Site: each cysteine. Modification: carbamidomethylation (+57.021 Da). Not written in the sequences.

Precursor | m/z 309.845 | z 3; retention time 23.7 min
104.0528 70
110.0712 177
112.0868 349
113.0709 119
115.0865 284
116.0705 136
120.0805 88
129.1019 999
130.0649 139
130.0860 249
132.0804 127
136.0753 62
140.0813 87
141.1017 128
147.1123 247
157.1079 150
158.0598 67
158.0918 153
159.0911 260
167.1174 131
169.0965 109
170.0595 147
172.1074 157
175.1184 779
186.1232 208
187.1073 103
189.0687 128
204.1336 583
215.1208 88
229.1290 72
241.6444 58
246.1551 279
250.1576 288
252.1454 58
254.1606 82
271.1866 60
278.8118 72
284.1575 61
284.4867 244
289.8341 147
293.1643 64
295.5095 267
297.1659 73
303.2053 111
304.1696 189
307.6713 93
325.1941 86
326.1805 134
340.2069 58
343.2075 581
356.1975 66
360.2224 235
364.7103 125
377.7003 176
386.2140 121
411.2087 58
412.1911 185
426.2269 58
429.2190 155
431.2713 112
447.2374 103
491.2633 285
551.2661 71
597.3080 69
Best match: RSGQRAPR (prob. 95%)
Modified residues: none
Calculated monoisotopic mass: 926.5158 Da
Bond coverage: 4 of 7
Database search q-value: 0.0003
Protein match: Uncharacterized protein (ERS027659_01862, A0A655ACE1)
Species: Mycobacterium tuberculosis
Measured neutral mass: 926.513 Da
Residues the ladder does not order: S2-Q4, A6-P7
Explained peaks:
| m/z | ion |
|---|---|
| 112.0868 | imm(R-17) |
| 157.1079 | y1-18 |
| 158.0918 | y1-17 |
| 172.1074 | y3^2+ |
| 175.1184 | y1 |
| 241.6444 | y4-17^2+ |
| 250.1576 | y4^2+ |
| 254.1606 | y2-18 |
| 284.1575 | b5-18^2+ |
| 293.1643 | b5^2+ |
| 304.1696 | precursor-17^3+ |
| 326.1805 | y3-17 |
| 343.2075 | y3 |
| 377.7003 | y7-17^2+ |
| 386.2140 | y7^2+ |
| 411.2087 | b4-18 |
| 412.1911 | b4-17 |
| 429.2190 | b4 |

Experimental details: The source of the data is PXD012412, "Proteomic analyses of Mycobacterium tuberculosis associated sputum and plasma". The study's record names Mycobacterium tuberculosis and Homo sapiens. Conditions of this sample: extract: FASP tryptic digest. Protease used: trypsin. Recorded with HCD fragmentation (instrument: Q Exactive).